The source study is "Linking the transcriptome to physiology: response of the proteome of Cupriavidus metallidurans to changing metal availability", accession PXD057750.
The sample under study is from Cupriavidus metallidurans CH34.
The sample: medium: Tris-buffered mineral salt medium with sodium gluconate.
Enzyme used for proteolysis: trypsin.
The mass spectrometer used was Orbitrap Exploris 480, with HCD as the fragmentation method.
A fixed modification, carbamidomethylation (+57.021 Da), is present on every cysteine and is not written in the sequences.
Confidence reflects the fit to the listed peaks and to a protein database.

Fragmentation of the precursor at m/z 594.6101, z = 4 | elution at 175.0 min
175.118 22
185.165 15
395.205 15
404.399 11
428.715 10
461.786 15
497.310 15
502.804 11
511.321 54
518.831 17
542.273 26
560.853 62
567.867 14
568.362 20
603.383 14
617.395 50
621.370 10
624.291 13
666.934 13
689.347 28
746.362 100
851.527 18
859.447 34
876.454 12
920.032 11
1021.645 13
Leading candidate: KRWPIAVAVVIVALLGFFGYR
Match confidence: 99%
Next best: none found
Molecular formula: C118H183N29O23
Calculated monoisotopic mass: 2374.4042 Da
Precursor error: +3.0 ppm
Taxon: Cupriavidus metallidurans
Stretches of unproven order: K1-V7, A13-L14, G19-Y20
Identified fragments: 175.118: y1, 395.205: y3, 461.786: b8^2+, 502.804: b9-17^2+, 511.321: b9^2+, 542.273: y4, 560.853: b10^2+, 617.395: b11^2+, 666.934: b12^2+, 689.347: y5, 746.362: y6, 851.527: b7, 859.447: y7, 1021.645: b9